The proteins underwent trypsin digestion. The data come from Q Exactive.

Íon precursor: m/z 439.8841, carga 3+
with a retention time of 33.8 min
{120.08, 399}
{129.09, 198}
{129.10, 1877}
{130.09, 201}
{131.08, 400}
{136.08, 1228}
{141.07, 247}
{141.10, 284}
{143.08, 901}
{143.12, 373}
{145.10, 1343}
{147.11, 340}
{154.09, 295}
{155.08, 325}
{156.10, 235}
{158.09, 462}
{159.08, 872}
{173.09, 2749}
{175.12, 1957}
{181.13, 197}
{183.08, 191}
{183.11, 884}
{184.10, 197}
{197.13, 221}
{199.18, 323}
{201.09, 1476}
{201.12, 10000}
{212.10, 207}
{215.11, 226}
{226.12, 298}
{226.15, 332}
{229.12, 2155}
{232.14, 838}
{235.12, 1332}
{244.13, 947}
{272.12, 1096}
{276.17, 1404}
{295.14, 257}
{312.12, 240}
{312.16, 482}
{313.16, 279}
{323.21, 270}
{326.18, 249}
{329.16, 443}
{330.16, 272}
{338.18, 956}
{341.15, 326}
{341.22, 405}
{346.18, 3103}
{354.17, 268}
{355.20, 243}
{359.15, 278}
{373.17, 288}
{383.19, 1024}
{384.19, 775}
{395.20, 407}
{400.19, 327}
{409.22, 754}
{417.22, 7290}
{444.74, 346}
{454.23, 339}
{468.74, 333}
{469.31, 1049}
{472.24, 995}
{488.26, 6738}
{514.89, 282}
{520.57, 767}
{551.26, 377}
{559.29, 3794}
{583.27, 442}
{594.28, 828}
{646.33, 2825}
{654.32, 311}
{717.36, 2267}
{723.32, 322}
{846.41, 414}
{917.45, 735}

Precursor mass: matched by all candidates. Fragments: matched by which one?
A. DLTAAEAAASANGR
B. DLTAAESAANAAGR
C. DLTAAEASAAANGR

Option C, DLTAAEASAAANGR. Matched b and y fragment ions: 11 for A, 10 for B and 13 for C.

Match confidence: 99%
Marked peaks: int. AS-CO 131.08, int. AS-H2O 141.07, int. AA 143.08, int. TA-CO 145.10, int. TA-H2O 155.08, y1-NH3+ 158.09, int. AS 159.08, int. TA 173.09, y1+ 175.12, int. AE-H2O 183.08, int. AE 201.09, a2+ 201.12, y2-NH3+ 215.11, int. TAA-H2O 226.12, b2+ 229.12, y2+ 232.14, int. TAA 244.13, int. AAE 272.12, b3-H2O+ 312.16, y3-NH3+ 329.16, b3+ 330.16, y3+ 346.18, int. AEAS 359.15, int. TAAE 373.17, b4-H2O+ 383.19, y4-NH3+ 400.19, y4+ 417.22, b5-H2O+ 454.23, b5+ 472.24, y5+ 488.26, y6+ 559.29, b6-H2O+ 583.27, y7+ 646.33, b7-H2O+ 654.32, y8+ 717.36, y9+ 846.41, y10+ 917.45